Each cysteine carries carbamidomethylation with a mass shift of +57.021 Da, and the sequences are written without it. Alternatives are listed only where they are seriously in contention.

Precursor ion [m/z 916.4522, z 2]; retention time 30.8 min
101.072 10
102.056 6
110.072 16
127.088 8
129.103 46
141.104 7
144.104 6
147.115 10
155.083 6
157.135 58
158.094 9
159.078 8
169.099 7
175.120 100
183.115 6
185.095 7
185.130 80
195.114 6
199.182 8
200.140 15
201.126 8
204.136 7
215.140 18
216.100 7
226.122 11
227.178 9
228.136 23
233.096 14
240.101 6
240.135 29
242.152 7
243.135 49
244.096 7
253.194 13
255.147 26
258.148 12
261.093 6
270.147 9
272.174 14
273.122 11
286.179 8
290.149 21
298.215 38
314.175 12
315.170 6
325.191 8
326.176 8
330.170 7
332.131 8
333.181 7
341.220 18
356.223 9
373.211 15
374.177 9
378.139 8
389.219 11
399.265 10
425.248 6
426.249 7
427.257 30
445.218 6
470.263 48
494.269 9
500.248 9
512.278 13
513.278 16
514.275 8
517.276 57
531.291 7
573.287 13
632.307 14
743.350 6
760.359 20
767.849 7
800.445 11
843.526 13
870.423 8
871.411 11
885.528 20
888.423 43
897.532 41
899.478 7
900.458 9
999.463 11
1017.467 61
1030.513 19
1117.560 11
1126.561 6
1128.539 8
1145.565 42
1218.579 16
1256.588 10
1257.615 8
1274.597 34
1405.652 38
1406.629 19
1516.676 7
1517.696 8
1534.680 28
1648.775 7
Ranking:
1. ALIEMEKQ(deam)QQDQVDR [98%]
Elemental formula: C75H126N22O29S; Intensity explained: 60%; Organism: Homo sapiens; Measured neutral mass: 1830.890 Da; Order not shown by the fragments: A1-L2
Marked peaks:
y1 175.12
y2 290.15
y3 389.22
y4 517.28
y5 632.31
y6 760.36
y7 888.42
y8 1017.47
y9 1145.57
y9(2+) 573.29
y10 1274.60
y11 1405.65
y12 1534.68
y12(2+) 767.85
b2 185.13
b3 298.22
b4 427.26
y1-NH3 158.09
y2-NH3 273.12
y4-NH3 500.25
y7-H2O 870.42
y8-H2O 999.46
y9-NH3 1128.54
y10-H2O 1256.59
y12-H2O 1516.68
a2 157.14
a4 399.27
int LI-CO 199.18
int QV-CO 200.14
int IE-CO 215.14
int QD-CO 216.10
int LI 227.18
int QV 228.14
int EM-CO 233.10
int EK-H2O 240.14
int IE 243.14
int QD 244.10
int EK 258.15
int EM 261.09
int LIE 356.22
int IEM 374.18
imm. Q 101.07
imm. E 102.06

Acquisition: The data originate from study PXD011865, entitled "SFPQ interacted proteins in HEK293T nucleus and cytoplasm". Sampled organism(s): Homo sapiens. The study examines how the splicing factor SFPQ supports EMCV replication, including its relocation to the cytoplasm and interaction with ribosomal proteins. Endogenous SFPQ was immunoprecipitated from nuclear and cytoplasmic fractions of HEK293T cells, and interacting proteins were identified by mass spectrometry. Conditions of this sample: strain: HEK293T; material: cytoplasmic fraction; extract: anti-SFPQ immunoprecipitation. The peptides come from proteins digested with trypsin. Run on LTQ Orbitrap Elite, fragmented with HCD.